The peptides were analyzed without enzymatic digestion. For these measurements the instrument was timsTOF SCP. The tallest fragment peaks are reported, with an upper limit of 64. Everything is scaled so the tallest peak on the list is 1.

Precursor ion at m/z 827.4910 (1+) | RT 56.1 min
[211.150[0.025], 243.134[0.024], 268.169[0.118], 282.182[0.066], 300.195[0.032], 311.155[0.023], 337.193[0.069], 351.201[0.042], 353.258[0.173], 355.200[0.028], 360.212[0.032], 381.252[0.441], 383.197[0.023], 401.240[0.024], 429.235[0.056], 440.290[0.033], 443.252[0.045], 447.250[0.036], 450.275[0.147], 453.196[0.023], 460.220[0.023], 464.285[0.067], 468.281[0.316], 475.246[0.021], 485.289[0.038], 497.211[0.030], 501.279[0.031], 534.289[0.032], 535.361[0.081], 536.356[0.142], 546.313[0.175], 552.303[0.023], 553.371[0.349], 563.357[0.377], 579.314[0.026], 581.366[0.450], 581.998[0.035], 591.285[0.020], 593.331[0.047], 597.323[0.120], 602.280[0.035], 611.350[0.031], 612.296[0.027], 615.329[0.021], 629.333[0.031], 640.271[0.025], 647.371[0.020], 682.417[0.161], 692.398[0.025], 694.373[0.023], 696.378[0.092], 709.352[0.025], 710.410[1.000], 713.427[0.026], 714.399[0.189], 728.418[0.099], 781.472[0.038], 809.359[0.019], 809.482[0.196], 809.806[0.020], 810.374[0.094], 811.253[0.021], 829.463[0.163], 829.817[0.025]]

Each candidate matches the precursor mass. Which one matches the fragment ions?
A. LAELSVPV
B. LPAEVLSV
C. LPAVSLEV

C
b and y ions with a match: 3 for A, 5 for B and 10 for C.

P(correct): 99%
Ion assignments:
ion	m/z
y3	360.21
y4	447.25
y5	546.31
y7	714.40
b2	211.15
b3	282.18
b4	381.25
b5	468.28
b6	581.37
b7	710.41
y4-H2O	429.24
b5-H2O	450.28
b6-H2O	563.36
b7-H2O	692.40
a4	353.26
a5	440.29
a6	553.37
a7	682.42
precursor-H2O	809.48
LE internal	243.13
PAV internal	268.17
VSL internal	300.20
PAVS internal	355.20
PAVSLE internal	597.32